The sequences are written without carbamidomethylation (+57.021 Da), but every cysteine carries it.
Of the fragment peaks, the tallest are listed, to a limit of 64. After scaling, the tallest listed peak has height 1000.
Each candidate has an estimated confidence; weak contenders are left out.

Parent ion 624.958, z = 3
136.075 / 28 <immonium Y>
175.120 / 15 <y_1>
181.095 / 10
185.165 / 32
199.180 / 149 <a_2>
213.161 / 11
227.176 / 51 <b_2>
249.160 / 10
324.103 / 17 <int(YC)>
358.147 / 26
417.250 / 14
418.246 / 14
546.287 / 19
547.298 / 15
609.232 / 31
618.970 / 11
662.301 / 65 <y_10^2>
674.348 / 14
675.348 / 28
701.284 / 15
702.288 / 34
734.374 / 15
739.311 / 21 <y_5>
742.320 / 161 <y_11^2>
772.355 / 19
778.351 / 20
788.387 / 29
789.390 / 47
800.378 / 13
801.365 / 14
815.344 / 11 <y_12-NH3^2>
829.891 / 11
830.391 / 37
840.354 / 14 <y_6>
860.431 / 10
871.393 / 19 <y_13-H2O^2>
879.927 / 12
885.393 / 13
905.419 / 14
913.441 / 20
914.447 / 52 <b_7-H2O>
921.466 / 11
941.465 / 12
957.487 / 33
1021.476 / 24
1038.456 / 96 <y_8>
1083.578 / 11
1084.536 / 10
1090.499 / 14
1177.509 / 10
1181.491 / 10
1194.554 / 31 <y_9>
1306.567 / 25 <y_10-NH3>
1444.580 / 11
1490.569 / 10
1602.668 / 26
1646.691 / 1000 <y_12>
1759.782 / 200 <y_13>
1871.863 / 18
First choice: IIYCERPTTLCCMR [very high]
Modified residues: only the fixed ones
Molecular formula: C77H129N23O23S4
Calculated mass: 1871.8515 Da
Precursor neutral mass: 1871.852 Da
Order taken from the database: P7-T8, L10-M13

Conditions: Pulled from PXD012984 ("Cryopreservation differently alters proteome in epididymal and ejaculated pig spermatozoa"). The origin of the sample is Sus scrofa domesticus. Sperm pellets extracted in urea/thiourea/CHAPS buffer, cleaned by 1D SDS-PAGE, in-gel trypsin digestion; nanoLC C18 180 min gradient on TripleTOF 5600, data-dependent acquisition for the spectral library and SWATH for quantification. Sample details: material: spermatozoa. Proteins were digested with trypsin. Mass spectrometer: TripleTOF 5600.